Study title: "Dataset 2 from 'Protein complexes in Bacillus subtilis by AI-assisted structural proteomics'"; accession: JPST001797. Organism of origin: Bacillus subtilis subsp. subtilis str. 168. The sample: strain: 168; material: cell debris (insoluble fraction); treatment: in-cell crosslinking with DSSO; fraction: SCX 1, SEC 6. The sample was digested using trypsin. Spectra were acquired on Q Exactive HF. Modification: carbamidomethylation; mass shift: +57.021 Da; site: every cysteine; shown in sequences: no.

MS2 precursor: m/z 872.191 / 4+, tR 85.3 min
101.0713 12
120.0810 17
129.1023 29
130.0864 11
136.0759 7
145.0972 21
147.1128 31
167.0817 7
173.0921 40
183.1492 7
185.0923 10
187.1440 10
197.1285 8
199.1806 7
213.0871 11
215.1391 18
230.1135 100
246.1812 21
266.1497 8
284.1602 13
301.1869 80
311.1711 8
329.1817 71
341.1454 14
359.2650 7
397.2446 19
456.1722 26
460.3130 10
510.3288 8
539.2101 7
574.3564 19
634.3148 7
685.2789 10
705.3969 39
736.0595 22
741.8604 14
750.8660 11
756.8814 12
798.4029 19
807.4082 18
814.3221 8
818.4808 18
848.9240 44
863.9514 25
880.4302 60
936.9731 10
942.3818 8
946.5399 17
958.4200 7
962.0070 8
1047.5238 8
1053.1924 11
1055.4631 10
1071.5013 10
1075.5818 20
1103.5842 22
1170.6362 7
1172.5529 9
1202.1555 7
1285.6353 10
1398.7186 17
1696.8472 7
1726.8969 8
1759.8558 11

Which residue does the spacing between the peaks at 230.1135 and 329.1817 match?
The match is valine (V): gap 99.0682, residue mass 99.0684.

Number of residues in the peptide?
The peptide is 31 residues long.

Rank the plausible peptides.
TAGVPIDDKEMELTLIPDQDTQEQIMNTIVK [99%]

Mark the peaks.
immonium Q = 101.07, y1-H2O+ = 129.10, y1-NH3+ = 130.09, a2+ = 145.10, y1+ = 147.11, b2+ = 173.09, int(PD-CO) = 185.09, int(LT-CO) = 187.14, int(VP) = 197.13, int(PD) = 213.09, int(LT) = 215.14, b3+ = 230.11, y2+ = 246.18, a4+ = 301.19, b4-H2O+ = 311.17, b4+ = 329.18, int(PDQ) = 341.15, y3+ = 359.27, int(PDQD) = 456.17, y4+ = 460.31, y5+ = 574.36, int(PDQDTQ) = 685.28, y6+ = 705.40, b14-H2O++ = 741.86, b14++ = 750.87, b15-H2O++ = 798.40, b15++ = 807.41, y7+ = 818.48, b16++ = 863.95, y15++ = 880.43, y16++ = 936.97, y8+ = 946.54, y27+++ = 1053.19, y9+ = 1075.58, b16+ = 1726.90, y15+ = 1759.86

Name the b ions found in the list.
b2, b3, b4, b14, b15 and b16.

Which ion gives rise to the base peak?
Assignment for m/z 230.1135: b3+, i.e. the first 3 residues (TAG), charge 1+.

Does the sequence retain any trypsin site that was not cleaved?
Missed cleavages: 1; C-terminal to K9.

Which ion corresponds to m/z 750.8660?
At m/z 750.8660 the ion is b14++, which denotes the first 14 residues (TAGVPIDDKEMELT), charge 2+.